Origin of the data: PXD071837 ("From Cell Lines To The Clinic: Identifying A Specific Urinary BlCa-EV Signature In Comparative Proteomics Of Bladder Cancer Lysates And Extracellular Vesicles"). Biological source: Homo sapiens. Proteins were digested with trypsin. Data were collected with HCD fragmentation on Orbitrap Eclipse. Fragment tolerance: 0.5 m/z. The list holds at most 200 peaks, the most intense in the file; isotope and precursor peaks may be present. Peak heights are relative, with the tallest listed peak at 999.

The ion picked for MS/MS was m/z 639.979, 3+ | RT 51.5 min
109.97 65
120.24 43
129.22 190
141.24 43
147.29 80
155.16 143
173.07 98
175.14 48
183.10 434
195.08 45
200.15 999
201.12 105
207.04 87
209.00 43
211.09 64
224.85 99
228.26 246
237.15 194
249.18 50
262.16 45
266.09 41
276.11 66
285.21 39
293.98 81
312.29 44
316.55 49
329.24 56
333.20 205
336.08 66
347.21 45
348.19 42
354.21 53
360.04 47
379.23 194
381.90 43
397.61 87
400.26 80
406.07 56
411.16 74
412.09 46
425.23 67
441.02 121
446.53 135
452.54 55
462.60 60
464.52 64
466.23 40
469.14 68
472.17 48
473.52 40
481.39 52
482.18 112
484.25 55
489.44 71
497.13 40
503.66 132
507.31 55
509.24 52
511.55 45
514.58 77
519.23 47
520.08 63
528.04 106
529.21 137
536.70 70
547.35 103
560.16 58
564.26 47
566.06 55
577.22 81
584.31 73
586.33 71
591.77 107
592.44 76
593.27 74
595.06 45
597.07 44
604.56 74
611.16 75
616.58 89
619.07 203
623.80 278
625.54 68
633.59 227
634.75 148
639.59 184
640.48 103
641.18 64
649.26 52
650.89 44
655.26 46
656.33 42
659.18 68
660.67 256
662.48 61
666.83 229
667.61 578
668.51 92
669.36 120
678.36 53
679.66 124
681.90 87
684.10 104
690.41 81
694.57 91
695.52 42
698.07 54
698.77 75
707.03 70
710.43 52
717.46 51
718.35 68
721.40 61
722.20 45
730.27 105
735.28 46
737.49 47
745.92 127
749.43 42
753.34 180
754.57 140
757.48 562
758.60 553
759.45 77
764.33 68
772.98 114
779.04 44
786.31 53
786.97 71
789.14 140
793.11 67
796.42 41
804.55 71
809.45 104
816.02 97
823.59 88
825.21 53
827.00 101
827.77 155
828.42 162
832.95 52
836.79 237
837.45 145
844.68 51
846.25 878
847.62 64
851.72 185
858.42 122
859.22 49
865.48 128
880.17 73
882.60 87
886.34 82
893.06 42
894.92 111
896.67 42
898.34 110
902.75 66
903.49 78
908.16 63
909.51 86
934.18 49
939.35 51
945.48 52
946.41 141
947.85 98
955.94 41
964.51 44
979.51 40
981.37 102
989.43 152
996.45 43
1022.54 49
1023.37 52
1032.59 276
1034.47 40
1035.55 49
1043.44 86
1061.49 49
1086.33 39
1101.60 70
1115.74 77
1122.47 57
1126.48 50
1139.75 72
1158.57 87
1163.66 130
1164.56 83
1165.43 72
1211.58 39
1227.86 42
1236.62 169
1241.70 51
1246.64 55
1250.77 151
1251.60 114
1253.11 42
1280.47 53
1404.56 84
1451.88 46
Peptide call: NISSEHSMSSTPLTIGEK 0.99
Elemental formula: C79H132N22O31S | Calculated monoisotopic mass: 1916.9150 Da | Explained intensity: 21% | Cleavages seen: 9 of 17 | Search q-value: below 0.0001 | From protein: Bone morphogenetic protein receptor type-2 (BMPR2, Q13873) | Location: 565-582 | Order not shown by the fragments: N1-I2, S3-E5, S9-T11, P12-L13, T14-I15, E17-K18
Fragment assignments: 200.15 [a2]; 846.25 [y16^2]; 757.48 [y7]; 1032.59 [y10]; 228.26 [b2]; 333.20 [y3]; 379.23 [y7^2]; 1250.77 [y12]; 1163.66 [y11]; 858.42 [y8 or a8]; 1251.60 [y12 13C]; 547.35 [y5]; 694.57 [y13^2]; 1164.56 [y11 13C]; 886.34 [b8 or b17^2]; 276.11 [y2]